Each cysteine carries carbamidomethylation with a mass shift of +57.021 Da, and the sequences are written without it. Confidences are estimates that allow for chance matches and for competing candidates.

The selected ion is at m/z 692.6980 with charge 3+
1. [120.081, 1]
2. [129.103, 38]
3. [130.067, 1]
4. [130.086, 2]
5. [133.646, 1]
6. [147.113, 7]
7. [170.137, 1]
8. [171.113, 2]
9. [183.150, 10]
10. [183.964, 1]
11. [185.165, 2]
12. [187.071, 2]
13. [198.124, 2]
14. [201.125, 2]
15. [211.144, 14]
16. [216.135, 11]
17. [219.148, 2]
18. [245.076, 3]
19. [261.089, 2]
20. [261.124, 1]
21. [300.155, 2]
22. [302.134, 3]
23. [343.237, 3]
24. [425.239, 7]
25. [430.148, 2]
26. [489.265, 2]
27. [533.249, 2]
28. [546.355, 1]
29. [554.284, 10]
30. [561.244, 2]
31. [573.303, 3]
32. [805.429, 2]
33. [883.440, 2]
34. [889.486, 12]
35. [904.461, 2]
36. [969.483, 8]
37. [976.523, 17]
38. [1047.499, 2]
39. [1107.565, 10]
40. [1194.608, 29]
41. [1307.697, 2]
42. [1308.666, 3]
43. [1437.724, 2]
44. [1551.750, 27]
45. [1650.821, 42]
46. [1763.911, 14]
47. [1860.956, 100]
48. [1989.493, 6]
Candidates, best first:
1. SKPLVDEISMSGGFREPVK | 0.99
Mods: none
Elemental formula: C91H150N24O29S
Monoisotopic mass: 2075.0721 Da
Precursor error: +0.0 ppm
Intensity explained: 79%
Cleavages seen: 9 of 18
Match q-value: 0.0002
Protein: Vacuolar protein sorting-associated protein 11 homolog (LOC113499665, A0A7E5W690)
Location: 553-571
Taxon: Trichoplusia ni
Precursor neutral mass: 2075.072 Da
Order taken from the database: S1-K2, D6-S9, G12-E16, P17-V18
Peak labels: 147.113 is y1; 343.237 is y3; 889.486 is y8; 976.523 is y9; 1107.565 is y10; 554.284 is y10 2+; 1551.750 is y14; 1650.821 is y15; 1763.911 is y16; 1860.956 is y17; 216.135 is b2; 129.103 is y1-H2O; 130.086 is y1-NH3; 198.124 is b2-H2O; 183.150 is int PL-CO; 201.125 is int IS; 211.144 is int PL; 245.076 is int DE; 425.239 is int PLVD; 120.081 is imm(F)

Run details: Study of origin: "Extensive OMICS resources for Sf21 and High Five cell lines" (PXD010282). Species listed for the study: Spodoptera frugiperda and Trichoplusia ni. The sample: strain: High Five; material: cells; extract: tryptic peptides, high pH reversed-phase prefractionated; method: MaxQuant Andromeda peak list, HCD FTMS. Digested with trypsin. Multiply charged fragments may be listed at their singly charged m/z, since the data were charge-deconvoluted.